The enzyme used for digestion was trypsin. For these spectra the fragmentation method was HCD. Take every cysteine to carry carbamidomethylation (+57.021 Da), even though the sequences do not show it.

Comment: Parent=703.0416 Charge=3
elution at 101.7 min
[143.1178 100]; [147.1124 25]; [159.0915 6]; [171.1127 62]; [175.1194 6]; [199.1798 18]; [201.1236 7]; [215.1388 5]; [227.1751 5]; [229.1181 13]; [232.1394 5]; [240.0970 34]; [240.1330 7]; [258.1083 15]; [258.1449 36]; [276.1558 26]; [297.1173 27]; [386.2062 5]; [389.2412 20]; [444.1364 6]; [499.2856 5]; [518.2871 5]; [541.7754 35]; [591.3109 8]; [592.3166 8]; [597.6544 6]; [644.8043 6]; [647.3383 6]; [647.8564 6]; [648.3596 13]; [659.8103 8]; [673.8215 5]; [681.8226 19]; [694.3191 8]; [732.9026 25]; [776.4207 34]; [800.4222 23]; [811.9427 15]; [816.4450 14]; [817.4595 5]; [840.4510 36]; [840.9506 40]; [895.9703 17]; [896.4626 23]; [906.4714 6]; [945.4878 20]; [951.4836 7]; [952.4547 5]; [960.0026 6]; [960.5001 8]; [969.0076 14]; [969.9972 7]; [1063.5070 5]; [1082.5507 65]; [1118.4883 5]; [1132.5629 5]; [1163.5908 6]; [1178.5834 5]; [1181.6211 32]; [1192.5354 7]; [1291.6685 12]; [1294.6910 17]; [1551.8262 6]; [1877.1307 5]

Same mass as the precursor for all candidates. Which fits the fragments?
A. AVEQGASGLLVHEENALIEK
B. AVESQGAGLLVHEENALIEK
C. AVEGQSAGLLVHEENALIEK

Result: A, AVEQGASGLLVHEENALIEK. Matches among the b and y ions: 19 for A, 15 for B and 16 for C.

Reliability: 99%
Peak labels:
a2	143.1178
y9	1082.5507
b2	171.1127
y16^2 isotope	840.9506
y16^2	840.4510
y2-H2O	258.1449
y9^2	541.7754
EQ-H2O internal	240.0970
y14^2	776.4207
y10	1181.6211
y2	276.1558
y13^2	732.9026
y1	147.1124
y8	945.4878
y3	389.2412
LL-CO internal	199.1798
y17-NH3^2	895.9703
y11	1294.6910
y15^2	811.9427
EQ internal	258.1083
y7	816.4450
y18^2	969.0076
VE internal	229.1181
b13	1291.6685
y10^2	591.3109
y18-NH3^2	960.5001
VE-CO internal	201.1236
y10-H2O	1163.5908
y11^2	647.8564
y18-H2O^2	960.0026
y14	1551.8262
LL internal	227.1751